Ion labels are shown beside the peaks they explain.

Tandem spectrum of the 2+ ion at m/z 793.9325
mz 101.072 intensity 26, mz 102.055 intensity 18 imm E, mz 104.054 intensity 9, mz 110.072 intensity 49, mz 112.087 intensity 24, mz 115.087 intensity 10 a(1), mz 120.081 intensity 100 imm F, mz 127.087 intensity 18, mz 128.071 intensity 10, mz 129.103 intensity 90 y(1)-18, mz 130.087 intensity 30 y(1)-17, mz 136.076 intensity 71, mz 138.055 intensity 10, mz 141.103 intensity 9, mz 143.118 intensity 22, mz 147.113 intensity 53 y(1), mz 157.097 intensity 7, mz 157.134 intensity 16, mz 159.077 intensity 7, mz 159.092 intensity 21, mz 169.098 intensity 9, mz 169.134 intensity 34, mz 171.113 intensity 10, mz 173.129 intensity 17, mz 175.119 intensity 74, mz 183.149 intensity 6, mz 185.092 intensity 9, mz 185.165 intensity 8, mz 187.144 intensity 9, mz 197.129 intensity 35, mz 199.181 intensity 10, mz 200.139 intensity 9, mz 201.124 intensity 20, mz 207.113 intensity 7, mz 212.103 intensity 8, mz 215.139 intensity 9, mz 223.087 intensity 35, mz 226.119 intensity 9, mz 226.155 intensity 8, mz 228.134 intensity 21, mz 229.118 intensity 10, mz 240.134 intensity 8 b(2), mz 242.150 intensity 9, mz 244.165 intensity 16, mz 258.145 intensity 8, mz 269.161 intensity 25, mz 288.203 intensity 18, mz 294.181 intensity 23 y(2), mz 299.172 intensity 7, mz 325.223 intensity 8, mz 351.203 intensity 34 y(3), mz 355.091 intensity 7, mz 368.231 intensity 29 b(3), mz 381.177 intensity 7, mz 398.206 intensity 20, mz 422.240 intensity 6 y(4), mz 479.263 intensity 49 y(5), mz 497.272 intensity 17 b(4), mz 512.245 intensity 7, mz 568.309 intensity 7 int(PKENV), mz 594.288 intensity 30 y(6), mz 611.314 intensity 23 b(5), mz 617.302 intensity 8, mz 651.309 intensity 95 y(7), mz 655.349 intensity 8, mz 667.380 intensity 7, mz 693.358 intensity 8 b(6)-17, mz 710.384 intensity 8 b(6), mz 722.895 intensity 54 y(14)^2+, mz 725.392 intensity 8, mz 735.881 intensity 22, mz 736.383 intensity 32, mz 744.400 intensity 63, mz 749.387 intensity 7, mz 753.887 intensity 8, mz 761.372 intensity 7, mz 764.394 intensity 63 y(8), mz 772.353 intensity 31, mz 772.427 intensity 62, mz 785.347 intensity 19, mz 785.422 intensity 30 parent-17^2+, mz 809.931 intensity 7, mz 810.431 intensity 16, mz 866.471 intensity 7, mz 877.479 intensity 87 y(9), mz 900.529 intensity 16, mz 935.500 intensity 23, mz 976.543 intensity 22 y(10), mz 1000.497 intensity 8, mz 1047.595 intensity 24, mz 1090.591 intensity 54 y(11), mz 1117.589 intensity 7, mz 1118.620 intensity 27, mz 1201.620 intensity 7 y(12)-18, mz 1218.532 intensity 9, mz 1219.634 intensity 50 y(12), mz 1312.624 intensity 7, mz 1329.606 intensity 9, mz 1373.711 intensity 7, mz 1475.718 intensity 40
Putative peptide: (carb)-VPKENVLIGDGAGFK (confident, 99%)
Theoretical neutral mass: 1585.8464 Da | Precursor error: +2.5 ppm | Explained intensity: 44% | Source protein: Medium-chain specific acyl-CoA dehydrogenase, mitochondrial (ACADM, P11310) | Residues: 257-271

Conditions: Species: Homo sapiens. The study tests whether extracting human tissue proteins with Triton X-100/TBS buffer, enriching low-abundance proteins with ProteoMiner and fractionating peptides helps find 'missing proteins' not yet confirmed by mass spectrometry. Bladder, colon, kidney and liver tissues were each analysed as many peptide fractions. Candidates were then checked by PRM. Recorded for this sample: material: kidney tissue; method: LC-MS/MS, Q Exactive HF. Protease: trypsin. The method of fragmentation was HCD.